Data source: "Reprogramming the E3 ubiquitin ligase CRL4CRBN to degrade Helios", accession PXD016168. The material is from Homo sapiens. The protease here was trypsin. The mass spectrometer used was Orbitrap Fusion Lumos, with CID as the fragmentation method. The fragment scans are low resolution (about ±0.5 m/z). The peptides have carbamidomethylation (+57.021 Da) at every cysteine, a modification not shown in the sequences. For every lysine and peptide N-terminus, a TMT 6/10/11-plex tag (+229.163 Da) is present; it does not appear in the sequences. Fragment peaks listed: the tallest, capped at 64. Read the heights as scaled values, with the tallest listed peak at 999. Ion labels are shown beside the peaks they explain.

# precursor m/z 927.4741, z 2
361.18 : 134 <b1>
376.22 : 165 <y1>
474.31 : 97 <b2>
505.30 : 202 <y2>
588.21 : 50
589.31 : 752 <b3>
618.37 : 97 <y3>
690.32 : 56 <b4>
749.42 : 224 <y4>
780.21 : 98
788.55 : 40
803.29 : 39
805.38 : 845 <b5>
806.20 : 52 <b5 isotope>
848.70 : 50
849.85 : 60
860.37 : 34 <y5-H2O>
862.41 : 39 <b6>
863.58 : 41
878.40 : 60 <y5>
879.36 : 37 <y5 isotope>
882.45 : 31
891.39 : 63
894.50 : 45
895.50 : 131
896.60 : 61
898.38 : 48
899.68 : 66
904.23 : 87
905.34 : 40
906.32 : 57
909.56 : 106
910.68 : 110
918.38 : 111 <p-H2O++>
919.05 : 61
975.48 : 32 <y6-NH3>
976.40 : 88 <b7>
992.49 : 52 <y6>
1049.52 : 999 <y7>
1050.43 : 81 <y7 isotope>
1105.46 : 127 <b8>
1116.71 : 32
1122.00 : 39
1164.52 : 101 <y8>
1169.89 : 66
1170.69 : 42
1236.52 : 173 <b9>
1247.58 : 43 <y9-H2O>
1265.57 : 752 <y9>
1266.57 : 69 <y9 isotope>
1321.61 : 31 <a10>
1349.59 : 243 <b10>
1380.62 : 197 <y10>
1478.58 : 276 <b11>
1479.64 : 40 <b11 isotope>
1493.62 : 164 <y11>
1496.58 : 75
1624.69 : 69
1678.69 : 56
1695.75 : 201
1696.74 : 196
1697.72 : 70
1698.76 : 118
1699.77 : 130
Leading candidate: MLDTDGNEMIEK
Estimated confidence: 0.99
Lower-ranked matches: none found
Calculated monoisotopic mass: 1852.9316 Da; Mass error: +1.1 ppm; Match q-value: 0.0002; Protein: Calcium uptake protein 2, mitochondrial (MICU2, Q8IYU8); Protein positions: 183-194; Observed mass: 1852.934 Da